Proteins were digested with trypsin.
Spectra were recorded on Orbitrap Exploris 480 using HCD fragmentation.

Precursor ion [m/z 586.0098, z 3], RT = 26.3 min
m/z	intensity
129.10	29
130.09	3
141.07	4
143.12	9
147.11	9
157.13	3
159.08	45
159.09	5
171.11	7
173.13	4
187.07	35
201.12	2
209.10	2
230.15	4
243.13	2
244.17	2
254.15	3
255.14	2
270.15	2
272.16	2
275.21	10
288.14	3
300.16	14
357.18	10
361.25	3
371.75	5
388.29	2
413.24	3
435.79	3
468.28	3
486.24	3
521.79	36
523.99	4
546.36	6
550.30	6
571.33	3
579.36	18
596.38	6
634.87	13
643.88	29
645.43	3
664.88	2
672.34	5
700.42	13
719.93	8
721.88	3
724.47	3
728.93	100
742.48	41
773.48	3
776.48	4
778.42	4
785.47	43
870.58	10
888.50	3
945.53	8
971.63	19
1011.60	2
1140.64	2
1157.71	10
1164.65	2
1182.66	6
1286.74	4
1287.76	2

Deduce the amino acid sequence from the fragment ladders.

The uncharged mass of the precursor at m/z 586.0098 (3+) is 1755.008 Da.

y-ion series, C-terminus onward, starting at 19.018 (water plus a proton):
y1 147.11: +128.09 = K
y2 275.21: +128.10 = K
y3 388.29: +113.08 = L/I
y5 546.36: +158.07 = maybe A + S, or G + T; order not shown
y6 645.43: +99.07 = V
y7 742.48: +97.05 = P
y8 870.58: +128.10 = K
y9 971.63: +101.05 = T
y10 1157.71: +186.08 = W
y11 1286.74: +129.03 = E
MH+ minus the last y ion: 469.27 = a gap that this step does not resolve

From a start of one proton (1.007), the b ions read from the N-terminal end:
b ion 187.07: +186.06 = maybe W, or A + D, or E + G; order not shown
b ion 300.16: +113.09 = L/I
b ion 357.18: +57.02 = G

From b 357.18, y 1286.74 and the neutral mass: 113.10 = L/I

Sequence with mass gaps: [186.06 Da]LGLEWTKPV[158.07 Da]LKK. Each L may be isoleucine.

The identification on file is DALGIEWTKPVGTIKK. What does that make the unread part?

186.06 Da is DA, whose residues add up to 186.064.
158.07 Da is GT, whose residues add up to 158.069.
Whole peptide: calculated 1754.993 Da, measured 1755.008.

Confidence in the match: firm, 99%
Labelled peaks: 129.10 -> y1-H2O | 130.09 -> y1-NH3 | 143.12 -> int(LG-CO) | 147.11 -> y1 | 159.08 -> a2 | 159.09 -> imm W | 171.11 -> int(LG) | 187.07 -> b2 | 230.15 -> int(TK) | 243.13 -> int(IE) | 254.15 -> int(PVG) | 272.16 -> a3 | 275.21 -> y2 | 288.14 -> int(WT) | 300.16 -> b3 | 357.18 -> b4 | 371.75 -> y7++ | 388.29 -> y3 | 413.24 -> int(LGIE) | 435.79 -> y8++ | 468.28 -> int(PVGTI) | 486.24 -> int(GIEW) | 523.99 -> y14+++ | 546.36 -> y5 | 579.36 -> y10++ | 596.38 -> int(PVGTIK) | 634.87 -> y11-H2O++ | 643.88 -> y11++ | 645.43 -> y6 | 700.42 -> y12++ | 719.93 -> y13-H2O++ | 724.47 -> y7-H2O | 728.93 -> y13++ | 742.48 -> y7 | 776.48 -> y14-H2O++ | 785.47 -> y14++ | 870.58 -> y8 | 971.63 -> y9 | 1157.71 -> y10 | 1286.74 -> y11